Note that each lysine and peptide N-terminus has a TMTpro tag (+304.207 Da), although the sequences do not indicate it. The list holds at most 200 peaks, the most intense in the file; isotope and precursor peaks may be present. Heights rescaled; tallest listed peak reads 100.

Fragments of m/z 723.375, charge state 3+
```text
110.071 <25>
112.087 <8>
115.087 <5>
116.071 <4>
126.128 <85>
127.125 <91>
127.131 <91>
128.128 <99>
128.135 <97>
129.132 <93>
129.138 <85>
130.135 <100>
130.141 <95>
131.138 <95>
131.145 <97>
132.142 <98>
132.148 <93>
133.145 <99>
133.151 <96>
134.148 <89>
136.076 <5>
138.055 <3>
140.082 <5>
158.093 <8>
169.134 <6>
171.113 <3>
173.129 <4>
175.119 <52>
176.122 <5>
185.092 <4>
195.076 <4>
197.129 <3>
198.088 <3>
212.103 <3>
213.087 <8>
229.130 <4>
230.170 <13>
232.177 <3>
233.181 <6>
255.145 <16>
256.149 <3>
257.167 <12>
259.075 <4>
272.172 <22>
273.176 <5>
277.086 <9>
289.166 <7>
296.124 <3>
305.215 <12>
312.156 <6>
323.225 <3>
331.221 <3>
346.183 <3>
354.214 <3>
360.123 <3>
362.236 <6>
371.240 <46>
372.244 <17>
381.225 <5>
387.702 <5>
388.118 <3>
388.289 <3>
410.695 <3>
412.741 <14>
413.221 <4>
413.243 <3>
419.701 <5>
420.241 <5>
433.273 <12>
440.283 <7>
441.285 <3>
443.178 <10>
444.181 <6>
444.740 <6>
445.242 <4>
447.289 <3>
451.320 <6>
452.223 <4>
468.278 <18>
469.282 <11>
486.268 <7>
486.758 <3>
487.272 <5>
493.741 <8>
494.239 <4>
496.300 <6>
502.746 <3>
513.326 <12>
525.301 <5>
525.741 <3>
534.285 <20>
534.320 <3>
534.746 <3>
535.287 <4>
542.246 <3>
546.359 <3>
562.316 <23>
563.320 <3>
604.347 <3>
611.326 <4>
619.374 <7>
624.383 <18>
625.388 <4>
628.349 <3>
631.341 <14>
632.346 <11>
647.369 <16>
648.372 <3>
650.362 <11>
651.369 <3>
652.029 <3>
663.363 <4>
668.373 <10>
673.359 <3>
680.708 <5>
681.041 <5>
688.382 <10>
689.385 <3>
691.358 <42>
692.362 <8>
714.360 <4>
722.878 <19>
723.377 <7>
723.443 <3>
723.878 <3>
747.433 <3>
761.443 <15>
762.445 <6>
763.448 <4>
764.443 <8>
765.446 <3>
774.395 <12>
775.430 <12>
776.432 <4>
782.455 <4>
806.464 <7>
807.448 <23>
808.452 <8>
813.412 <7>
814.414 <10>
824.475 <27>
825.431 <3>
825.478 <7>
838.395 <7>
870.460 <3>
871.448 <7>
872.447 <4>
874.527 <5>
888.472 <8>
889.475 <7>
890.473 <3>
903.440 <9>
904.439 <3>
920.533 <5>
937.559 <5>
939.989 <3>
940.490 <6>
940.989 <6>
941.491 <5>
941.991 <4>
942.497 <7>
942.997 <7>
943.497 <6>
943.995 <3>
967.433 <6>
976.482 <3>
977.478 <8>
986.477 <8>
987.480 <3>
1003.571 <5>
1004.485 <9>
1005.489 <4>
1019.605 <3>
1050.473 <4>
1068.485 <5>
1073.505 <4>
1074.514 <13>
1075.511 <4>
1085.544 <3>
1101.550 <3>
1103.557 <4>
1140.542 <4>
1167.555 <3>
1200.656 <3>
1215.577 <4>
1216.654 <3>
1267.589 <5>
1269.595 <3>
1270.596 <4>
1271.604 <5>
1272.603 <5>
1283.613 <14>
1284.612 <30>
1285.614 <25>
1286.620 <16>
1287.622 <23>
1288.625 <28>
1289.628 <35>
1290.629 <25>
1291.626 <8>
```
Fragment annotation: 130.135 is reporter, 128.128 is reporter, 133.145 is reporter, 132.142 is reporter, 131.145 is reporter, 128.135 is reporter, 133.151 is reporter, 131.138 is reporter, 130.141 is reporter, 129.132 is reporter, 132.148 is reporter, 127.125 is reporter, 127.131 is reporter, 134.148 is reporter, 126.128 is reporter, 129.138 is reporter, 175.119 is y1, 691.358 is b4, 824.475 is y7-CH4SO, 562.316 is b3, 412.741 is y7-CH4SO 2+, 305.215 is tag ion, 513.326 is y4-CH4SO, 774.395 is y6-NH3, 257.167 is y4-CH4SO 2+, 433.273 is b2, 1004.485 is b7-CH4SO, 903.440 is b6-CH4SO, 112.087 is imm(R-NH3), 888.472 is y7, 158.093 is y1-NH3, 692.362 is b4 iso1, 289.166 is y4 2+, 889.475 is y7 iso1, 723.377 is parent 3+, 871.448 is y7-NH3, 825.478 is y7-CH4SO iso1, 838.395 is b5, 312.156 is internal PVD, 444.740 is y7 2+, 362.236 is b1, 967.433 is b6, 387.702 is y6-NH3 2+, 937.559 is y8-CH4SO, 1068.485 is b7, 176.122 is y1 iso1, 1103.557 is b8-CH4SO, 714.360 is internal PVDVM[Oxidation]R, 445.242 is y7 2+ iso1, 1050.473 is b7-H2O, 663.363 is a4, 1005.489 is b7-CH4SO iso1, 872.447 is y7-NH3 iso1, 628.349 is y5-CH4SO, 413.243 is y7-CH4SO 2+ iso1, 563.320 is b3 iso1, 890.473 is y7 iso2, 331.221 is y2, 904.439 is b6-CH4SO iso1, 534.320 is a3, 870.460 is y7-H2O, 1167.555 is b8
Putative peptide: GAEEM[Oxidation]ETVIPVDVM[Oxidation]RR - very strong, 99%
Formula: C84[13C]7H155N23[15N]2O31S2; Calculated monoisotopic mass: 2167.0938 Da; Share of listed intensity explained: 65%; Bonds covered: 12 of 15; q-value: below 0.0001; Measured neutral mass: 2167.103 Da

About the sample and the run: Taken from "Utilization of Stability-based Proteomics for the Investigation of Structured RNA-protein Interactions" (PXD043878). Origin (species): Homo sapiens. Sample conditions: strain: LNCaP; material: nuclear lysate. The digesting enzyme was trypsin. Data were collected with HCD fragmentation on Orbitrap Exploris 480.